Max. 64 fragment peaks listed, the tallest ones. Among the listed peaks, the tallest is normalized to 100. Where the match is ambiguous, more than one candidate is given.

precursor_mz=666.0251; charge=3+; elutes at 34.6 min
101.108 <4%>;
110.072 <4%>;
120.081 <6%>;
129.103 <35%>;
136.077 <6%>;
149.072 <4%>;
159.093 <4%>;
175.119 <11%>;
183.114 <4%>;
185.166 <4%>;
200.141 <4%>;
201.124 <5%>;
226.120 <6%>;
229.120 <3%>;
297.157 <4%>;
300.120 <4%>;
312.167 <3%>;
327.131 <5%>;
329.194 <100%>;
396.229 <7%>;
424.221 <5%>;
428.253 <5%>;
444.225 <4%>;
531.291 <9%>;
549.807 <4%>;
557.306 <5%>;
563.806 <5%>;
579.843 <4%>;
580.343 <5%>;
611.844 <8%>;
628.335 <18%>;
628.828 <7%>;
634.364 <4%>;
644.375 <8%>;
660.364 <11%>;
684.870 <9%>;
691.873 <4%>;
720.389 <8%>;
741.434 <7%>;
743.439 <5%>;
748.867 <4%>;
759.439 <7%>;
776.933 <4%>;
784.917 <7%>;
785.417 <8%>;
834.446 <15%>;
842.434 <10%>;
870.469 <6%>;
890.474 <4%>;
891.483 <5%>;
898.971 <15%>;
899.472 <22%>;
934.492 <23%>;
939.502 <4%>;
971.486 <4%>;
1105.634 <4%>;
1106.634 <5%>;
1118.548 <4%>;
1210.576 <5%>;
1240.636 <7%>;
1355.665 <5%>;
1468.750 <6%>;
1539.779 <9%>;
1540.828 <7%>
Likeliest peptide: KALDWDRQIELALDPGR
Probability: 90%
Molecular formula: C88H142N26O27 | Precursor mass error: -0.2 ppm | Share of listed intensity explained: 54% | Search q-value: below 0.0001 | Observed mass: 1995.053 Da | Order not fixed by the main ion series: R7-I9, P15-G16
Matched peaks: 329.19 y3 | 934.49 y16^2 | 899.47 y15^2 13C | 898.97 y15^2 | 834.45 b14^2 | 175.12 y1 | 842.43 y14^2 | 684.87 b11^2 | 785.42 y13^2 13C | 720.39 b12^2 | 741.43 y7 | 784.92 y13^2 | 870.47 y8 | 557.31 y5 | 201.12 int(LD-CO) | 428.25 b4 | 563.81 b9^2 | 634.36 y11^2 | 200.14 b2 | 159.09 immonium W | 101.11 a1 | 183.11 b2-NH3 | 444.23 y4 | 691.87 y12^2 | 776.93 b13^2 | 312.17 y3-NH3 | 229.12 int(LD)

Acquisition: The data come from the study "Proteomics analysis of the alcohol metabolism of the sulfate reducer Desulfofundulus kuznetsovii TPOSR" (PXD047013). Material from Desulfofundulus sp. TPOSR was analysed. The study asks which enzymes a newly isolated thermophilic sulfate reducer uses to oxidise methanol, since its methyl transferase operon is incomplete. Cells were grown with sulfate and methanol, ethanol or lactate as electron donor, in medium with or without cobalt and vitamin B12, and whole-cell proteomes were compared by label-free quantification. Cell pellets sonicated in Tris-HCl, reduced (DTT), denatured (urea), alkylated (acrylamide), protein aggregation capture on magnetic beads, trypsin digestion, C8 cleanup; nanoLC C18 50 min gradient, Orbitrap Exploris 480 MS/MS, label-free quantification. Experimental condition: strain: TPOSR (DSM 110707); genome: GCF_011393055.1; material: cells; treatment: lactate (20 mM) as electron donor; time: mid-exponential phase. The digesting enzyme was trypsin. Acquired on Orbitrap Exploris 480 with HCD.